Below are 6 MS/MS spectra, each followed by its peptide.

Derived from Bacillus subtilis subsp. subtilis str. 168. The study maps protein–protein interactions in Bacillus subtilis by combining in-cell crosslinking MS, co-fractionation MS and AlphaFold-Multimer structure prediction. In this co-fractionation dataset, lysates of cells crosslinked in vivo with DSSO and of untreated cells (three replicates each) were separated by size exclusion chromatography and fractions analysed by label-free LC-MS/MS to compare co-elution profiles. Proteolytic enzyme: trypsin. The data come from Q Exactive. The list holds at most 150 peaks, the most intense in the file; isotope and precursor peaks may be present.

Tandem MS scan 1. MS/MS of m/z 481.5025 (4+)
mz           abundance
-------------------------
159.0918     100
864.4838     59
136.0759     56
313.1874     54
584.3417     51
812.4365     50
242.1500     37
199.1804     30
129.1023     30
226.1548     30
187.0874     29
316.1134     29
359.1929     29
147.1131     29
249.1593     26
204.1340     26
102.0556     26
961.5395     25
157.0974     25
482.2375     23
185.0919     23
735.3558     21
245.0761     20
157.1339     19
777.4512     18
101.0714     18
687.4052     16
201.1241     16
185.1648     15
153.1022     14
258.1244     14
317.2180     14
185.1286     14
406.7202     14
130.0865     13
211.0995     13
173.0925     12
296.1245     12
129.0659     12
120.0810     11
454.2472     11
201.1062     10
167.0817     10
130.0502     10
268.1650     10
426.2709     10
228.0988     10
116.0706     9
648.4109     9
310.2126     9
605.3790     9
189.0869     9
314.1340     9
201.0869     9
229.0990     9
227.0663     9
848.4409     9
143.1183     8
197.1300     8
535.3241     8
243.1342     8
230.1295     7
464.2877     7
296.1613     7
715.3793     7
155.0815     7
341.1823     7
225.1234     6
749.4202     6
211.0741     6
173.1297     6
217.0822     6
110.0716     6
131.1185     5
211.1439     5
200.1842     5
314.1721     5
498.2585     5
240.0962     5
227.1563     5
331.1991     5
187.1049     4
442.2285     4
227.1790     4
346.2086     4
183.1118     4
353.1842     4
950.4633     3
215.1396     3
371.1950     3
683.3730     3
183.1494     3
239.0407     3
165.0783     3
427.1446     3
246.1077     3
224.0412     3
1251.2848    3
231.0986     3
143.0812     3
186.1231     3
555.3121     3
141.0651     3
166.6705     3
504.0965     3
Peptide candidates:
* LQALEQAEDLPMPKPDK, 99%
Modified residues: none
Error: -0.5 ppm
Share of listed intensity explained: 31%
Backbone bonds with an ion: 10 of 16
Protein's organism: Bacillus subtilis
Order taken from the database: L1-Q2, A7-L10, P13-K14, P15-D16
Fragment annotation:
m/z 313.1874: b3
m/z 584.3417: y5
m/z 812.4365: y7
m/z 242.1500: b2
m/z 129.1023: y1-H2O
m/z 316.1134: int. AED
m/z 359.1929: y3
m/z 147.1131: y1
m/z 102.0556: immonium E
m/z 101.0714: immonium Q
m/z 406.7202: y7++
m/z 130.0865: y1-NH3
m/z 454.2472: int. PMPK
m/z 426.2709: b4
m/z 296.1613: b3-NH3
m/z 715.3793: y6
m/z 341.1823: y3-H2O
m/z 225.1234: b2-NH3
m/z 314.1721: int. ALE
m/z 442.2285: int. QALE
m/z 353.1842: int. LEQ-H2O
m/z 371.1950: int. LEQ
m/z 683.3730: b6
m/z 555.3121: b5

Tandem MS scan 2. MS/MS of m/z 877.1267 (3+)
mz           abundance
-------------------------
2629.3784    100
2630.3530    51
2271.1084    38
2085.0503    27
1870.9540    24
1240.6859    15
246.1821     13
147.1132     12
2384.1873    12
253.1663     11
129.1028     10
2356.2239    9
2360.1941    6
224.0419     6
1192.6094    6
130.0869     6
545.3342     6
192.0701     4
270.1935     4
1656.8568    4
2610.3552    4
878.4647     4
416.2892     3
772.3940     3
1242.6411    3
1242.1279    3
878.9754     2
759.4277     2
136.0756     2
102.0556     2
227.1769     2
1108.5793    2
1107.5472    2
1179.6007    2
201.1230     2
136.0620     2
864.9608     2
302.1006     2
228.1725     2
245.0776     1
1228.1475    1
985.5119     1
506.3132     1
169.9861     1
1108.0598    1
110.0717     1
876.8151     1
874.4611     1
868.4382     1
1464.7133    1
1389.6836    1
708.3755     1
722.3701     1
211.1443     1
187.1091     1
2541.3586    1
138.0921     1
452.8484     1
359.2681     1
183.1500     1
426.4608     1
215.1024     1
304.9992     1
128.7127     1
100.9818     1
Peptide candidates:
* LRPFLLRDGGDC[+71.0371]ELVDVDEGIVK, 90%
Fragment annotation:
m/z 2629.3784: precursor
m/z 2271.1084: b20
m/z 2085.0503: b18
m/z 1870.9540: b16
m/z 1240.6859: b11
m/z 246.1821: y2
m/z 147.1132: y1
m/z 2384.1873: b21
m/z 253.1663: b2-NH3
m/z 129.1028: y1-H2O
m/z 2360.1941: y21
m/z 1192.6094: b21++
m/z 130.0869: y1-NH3
m/z 545.3342: y5
m/z 270.1935: b2
m/z 1656.8568: b14
m/z 416.2892: y4
m/z 772.3940: b13++
m/z 1242.1279: b22++
m/z 759.4277: y7
m/z 102.0556: immonium E
m/z 227.1769: int. LL
m/z 1107.5472: b19++
m/z 302.1006: int. DEG
m/z 228.1725: y2-H2O
m/z 245.0776: int. DE
m/z 985.5119: b17++
m/z 506.3132: b8++
m/z 874.4611: y8
m/z 1389.6836: y12
m/z 187.1091: int. VD-CO
m/z 359.2681: y3
m/z 215.1024: int. VD

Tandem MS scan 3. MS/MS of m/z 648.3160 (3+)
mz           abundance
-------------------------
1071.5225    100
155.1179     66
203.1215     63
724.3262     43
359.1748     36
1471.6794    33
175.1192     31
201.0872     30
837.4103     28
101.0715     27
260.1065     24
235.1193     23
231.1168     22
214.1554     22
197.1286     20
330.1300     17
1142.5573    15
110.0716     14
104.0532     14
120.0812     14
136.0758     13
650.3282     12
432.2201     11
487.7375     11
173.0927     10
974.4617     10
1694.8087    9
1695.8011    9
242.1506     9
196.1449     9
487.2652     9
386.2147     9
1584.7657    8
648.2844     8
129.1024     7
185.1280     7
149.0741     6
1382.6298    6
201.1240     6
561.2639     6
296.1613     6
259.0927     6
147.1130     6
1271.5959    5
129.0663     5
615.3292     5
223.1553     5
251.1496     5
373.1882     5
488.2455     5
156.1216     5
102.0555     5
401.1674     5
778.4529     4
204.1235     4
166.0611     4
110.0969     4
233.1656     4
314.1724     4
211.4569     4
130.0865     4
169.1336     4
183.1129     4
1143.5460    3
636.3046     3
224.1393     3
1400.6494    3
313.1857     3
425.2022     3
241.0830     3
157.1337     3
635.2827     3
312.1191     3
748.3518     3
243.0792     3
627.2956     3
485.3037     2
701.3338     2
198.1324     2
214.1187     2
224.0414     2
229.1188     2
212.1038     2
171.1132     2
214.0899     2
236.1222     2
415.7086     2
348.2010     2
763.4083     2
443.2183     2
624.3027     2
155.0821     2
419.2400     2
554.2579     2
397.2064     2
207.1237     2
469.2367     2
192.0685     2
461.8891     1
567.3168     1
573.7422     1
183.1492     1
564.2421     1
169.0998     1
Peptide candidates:
* VMQIAEEAPHIYEAADR, 99%
Modified residues: none
Error: +0.4 ppm
Share of listed intensity explained: 72%
Backbone bonds with an ion: 13 of 16
Protein's organism: Bacillus subtilis
Order taken from the database: V1-M2, A14-D16
Fragment annotation:
m/z 1071.5225: y9
m/z 203.1215: a2
m/z 724.3262: y6
m/z 359.1748: b3
m/z 1471.6794: y13
m/z 175.1192: y1
m/z 201.0872: int. AE
m/z 837.4103: y7
m/z 101.0715: immonium Q
m/z 260.1065: int. MQ
m/z 235.1193: int. PH
m/z 231.1168: b2
m/z 214.1554: int. QI-CO
m/z 330.1300: int. AEE
m/z 1142.5573: y10
m/z 110.0716: immonium H
m/z 104.0532: immonium M
m/z 136.0758: immonium Y
m/z 432.2201: y4
m/z 487.7375: y8++
m/z 173.0927: int. AE-CO
m/z 974.4617: y8
m/z 1694.8087: y15-H2O
m/z 1695.8011: y15-H2O isotope
m/z 242.1506: int. QI
m/z 1584.7657: y14
m/z 185.1280: int. IA
m/z 1382.6298: y12-H2O
m/z 561.2639: y5
m/z 296.1613: int. IAE-H2O
m/z 259.0927: int. EE
m/z 1271.5959: y11
m/z 223.1553: int. HI-CO
m/z 251.1496: int. HI
m/z 373.1882: int. MQI
m/z 102.0555: immonium E
m/z 401.1674: int. AEEA
m/z 204.1235: a2 isotope
m/z 314.1724: int. IAE
m/z 636.3046: y11++
m/z 1400.6494: y12
m/z 313.1857: int. QIA
m/z 241.0830: int. EE-H2O
m/z 157.1337: int. IA-CO
m/z 312.1191: int. AEE-H2O
m/z 627.2956: y11-H2O++
m/z 236.1222: int. PH isotope
m/z 348.2010: int. PHI
m/z 419.2400: int. APHI
m/z 207.1237: int. PH-CO

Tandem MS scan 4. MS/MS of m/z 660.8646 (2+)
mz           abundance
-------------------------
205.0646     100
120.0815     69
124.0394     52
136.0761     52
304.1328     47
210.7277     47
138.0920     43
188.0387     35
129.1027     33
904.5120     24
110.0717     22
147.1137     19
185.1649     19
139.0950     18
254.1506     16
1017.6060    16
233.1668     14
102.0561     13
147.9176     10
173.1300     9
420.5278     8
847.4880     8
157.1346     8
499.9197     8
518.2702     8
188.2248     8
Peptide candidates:
* GM[+15.9949]VIGPTFLLEK, 90%
Modified residues: oxidation on M2
Error: -1.0 ppm
Share of listed intensity explained: 47%
Backbone bonds with an ion: 5 of 11
Protein's organism: Bacillus subtilis
Order taken from the database: G1-M2, P6-E11
Fragment annotation:
m/z 205.0646: b2
m/z 120.0815: immonium F
m/z 304.1328: b3
m/z 129.1027: y1-H2O
m/z 904.5120: y8
m/z 147.1137: y1
m/z 1017.6060: y9
m/z 102.0561: immonium E
m/z 847.4880: y7

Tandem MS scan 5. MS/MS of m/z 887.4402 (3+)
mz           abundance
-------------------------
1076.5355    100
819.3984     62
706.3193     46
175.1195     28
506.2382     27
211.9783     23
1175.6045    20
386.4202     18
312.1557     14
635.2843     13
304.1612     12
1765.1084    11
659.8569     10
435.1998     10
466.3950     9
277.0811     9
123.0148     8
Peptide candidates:
* ESIAQVAAISAADEEVGSLIAEAMER, 90%
Modified residues: none
Error: -0.9 ppm
Share of listed intensity explained: 79%
Backbone bonds with an ion: 9 of 25
Order taken from the database: E1-E15, G17-L19
Fragment annotation:
m/z 1076.5355: y10
m/z 819.3984: y7
m/z 706.3193: y6
m/z 175.1195: y1
m/z 506.2382: y4
m/z 1175.6045: y11
m/z 312.1557: b3-H2O
m/z 635.2843: y5
m/z 304.1612: y2
m/z 435.1998: y3

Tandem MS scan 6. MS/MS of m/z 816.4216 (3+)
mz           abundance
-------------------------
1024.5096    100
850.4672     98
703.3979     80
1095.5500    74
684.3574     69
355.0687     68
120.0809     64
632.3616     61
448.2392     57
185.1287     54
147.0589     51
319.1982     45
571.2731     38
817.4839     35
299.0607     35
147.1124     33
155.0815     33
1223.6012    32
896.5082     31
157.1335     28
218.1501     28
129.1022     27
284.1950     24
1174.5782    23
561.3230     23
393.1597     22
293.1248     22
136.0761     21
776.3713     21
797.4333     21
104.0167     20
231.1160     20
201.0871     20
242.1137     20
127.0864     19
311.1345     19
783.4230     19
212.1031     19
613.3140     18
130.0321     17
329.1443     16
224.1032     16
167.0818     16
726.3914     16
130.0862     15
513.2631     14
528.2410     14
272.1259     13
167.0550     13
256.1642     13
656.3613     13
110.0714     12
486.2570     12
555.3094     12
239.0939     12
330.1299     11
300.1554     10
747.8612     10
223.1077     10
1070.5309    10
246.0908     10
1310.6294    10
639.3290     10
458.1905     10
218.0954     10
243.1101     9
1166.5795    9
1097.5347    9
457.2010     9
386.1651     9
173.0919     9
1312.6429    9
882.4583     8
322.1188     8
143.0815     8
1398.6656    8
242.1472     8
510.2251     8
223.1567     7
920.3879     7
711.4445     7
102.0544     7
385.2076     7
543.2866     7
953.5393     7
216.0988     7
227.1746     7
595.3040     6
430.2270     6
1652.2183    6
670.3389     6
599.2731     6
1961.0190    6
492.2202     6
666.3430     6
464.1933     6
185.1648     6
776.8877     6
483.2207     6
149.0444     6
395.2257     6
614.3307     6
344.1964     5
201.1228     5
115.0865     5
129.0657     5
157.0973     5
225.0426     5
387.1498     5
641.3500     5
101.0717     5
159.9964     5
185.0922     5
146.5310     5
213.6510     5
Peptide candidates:
* LAAEEGILVGPSSGAAC[+71.0371]FAAIETAK, 90%
Protein's organism: Bacillus subtilis
Fragment annotation:
m/z 1024.5096: y9
m/z 850.4672: y8
m/z 703.3979: y7
m/z 1095.5500: y10
m/z 684.3574: b7
m/z 120.0809: immonium F
m/z 632.3616: y6
m/z 448.2392: y4
m/z 185.1287: b2
m/z 319.1982: y3
m/z 571.2731: b6
m/z 147.1124: y1
m/z 155.0815: int. GP
m/z 1223.6012: y12
m/z 896.5082: b9
m/z 157.1335: a2
m/z 218.1501: y2
m/z 129.1022: y1-H2O
m/z 284.1950: int. GIL
m/z 561.3230: y5
m/z 393.1597: int. AC[+71.0371]F
m/z 776.3713: y16++
m/z 797.4333: b8
m/z 201.0871: int. AE
m/z 242.1137: int. GPS
m/z 127.0864: int. GP-CO
m/z 329.1443: int. GPSS
m/z 224.1032: int. GPS-H2O
m/z 167.0818: int. PS-H2O
m/z 130.0862: y1-NH3
m/z 272.1259: int. AAE
m/z 256.1642: b3
m/z 656.3613: a7
m/z 330.1299: int. AEE
m/z 300.1554: int. EGI
m/z 747.8612: y15++
m/z 246.0908: int. AC[+71.0371]
m/z 1310.6294: y13
m/z 218.0954: int. AC[+71.0371]-CO
m/z 1166.5795: y11
m/z 173.0919: int. TA
m/z 882.4583: y18++
m/z 322.1188: int. C[+71.0371]F
m/z 143.0815: int. AA
m/z 102.0544: immonium E
m/z 385.2076: b4
m/z 953.5393: b10
m/z 216.0988: int. SGA
m/z 227.1746: int. IL
m/z 430.2270: y4-H2O
m/z 666.3430: b7-H2O
m/z 464.1933: int. AAC[+71.0371]F
m/z 201.1228: y2-NH3
m/z 115.0865: int. AA-CO
m/z 129.0657: int. GA
m/z 157.0973: int. VG
m/z 387.1498: int. AEEG
m/z 101.0717: int. GA-CO
m/z 185.0922: int. PS